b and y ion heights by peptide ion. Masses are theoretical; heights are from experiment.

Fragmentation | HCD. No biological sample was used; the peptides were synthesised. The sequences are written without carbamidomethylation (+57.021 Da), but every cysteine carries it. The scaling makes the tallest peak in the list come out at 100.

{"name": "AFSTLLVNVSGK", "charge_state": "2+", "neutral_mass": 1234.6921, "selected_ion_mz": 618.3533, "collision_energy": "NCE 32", "mz": [147.113, 204.134, 219.113, 291.166, 302.177, 306.145, 358.719, 390.235, 407.193, 415.261, 504.278, 509.301, 520.277, 603.346, 633.361, 716.430, 732.429, 829.514, 930.562, 1017.594, 1164.662], "height": [3, 11, 56, 34, 8, 13, 1, 16, 3, 8, 43, 1, 6, 77, 2, 100, 1, 48, 31, 82, 1], "label": ["y1", "y2", "b2", "y3", "y6(2+)", "b3", "y7(2+)", "y4", "b4", "y8(2+)", "y5", "y10(2+)", "b5", "y6", "b6", "y7", "b7", "y8", "y9", "y10", "y11"]}

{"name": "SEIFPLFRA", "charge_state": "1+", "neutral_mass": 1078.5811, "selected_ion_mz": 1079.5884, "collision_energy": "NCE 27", "mz": [217.082, 330.166, 603.361, 687.371, 863.514, 990.541], "height": [14, 15, 18, 23, 100, 39], "label": ["b2", "b3", "y5", "b6", "y7", "b8"]}

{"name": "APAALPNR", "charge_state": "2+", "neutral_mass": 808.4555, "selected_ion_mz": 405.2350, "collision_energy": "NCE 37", "mz": [169.097, 175.119, 240.134, 250.153, 289.162, 311.171, 369.716, 386.215, 424.255, 499.299, 570.336, 641.373, 738.426], "height": [52, 25, 41, 1, 3, 5, 4, 53, 1, 23, 66, 100, 8], "label": ["b2", "y1", "b3", "y4(2+)", "y2", "b4", "y7(2+)", "y3", "b5", "y4", "y5", "y6", "y7"]}